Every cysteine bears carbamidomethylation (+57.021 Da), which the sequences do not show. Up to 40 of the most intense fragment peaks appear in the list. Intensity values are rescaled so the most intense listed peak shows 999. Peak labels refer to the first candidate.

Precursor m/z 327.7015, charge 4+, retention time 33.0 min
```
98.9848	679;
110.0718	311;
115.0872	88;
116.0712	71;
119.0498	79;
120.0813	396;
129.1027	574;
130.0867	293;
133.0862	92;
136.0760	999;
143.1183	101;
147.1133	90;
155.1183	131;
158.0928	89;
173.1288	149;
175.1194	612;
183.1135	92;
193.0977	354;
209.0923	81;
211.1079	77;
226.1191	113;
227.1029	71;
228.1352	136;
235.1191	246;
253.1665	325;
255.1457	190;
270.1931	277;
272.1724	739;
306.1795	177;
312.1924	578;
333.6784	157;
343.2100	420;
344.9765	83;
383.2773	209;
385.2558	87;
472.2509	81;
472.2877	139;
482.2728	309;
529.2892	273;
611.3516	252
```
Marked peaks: y1+ (175.1194) | y3+ (343.2100) | y4+ (472.2509) | b2+ (270.1931) | b3+ (383.2773) | y1-NH3+ (158.0928) | b2-NH3+ (253.1665)
Ranked matches:
#1 LRLPLDKEPAR	98%
Mods: none
Formula: C58H102N18O16
Monoisotopic mass: 1306.7721 Da
Cleavages seen: 5 of 10
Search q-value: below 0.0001
Neutral mass: 1306.777 Da
Residues the ladder does not order: L1-R2, P4-K7, P9-A10

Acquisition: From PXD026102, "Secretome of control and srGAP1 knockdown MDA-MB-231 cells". The sample under study is from Homo sapiens. The study asks how knockdown of the Rho GTPase-activating protein srGAP1 changes the proteins secreted by MDA-MB-231 breast cancer cells, in relation to metastasis. Conditioned media from control and srGAP1 shRNA knockdown cells were compared by label-free proteomics, with three biological replicates each measured in technical duplicate. Sample details: strain: MDA-MB-231; material: conditioned medium (secretome); health: breast cancer; time: 48 h conditioning. The protease used was trypsin. MS used: Q Exactive HF.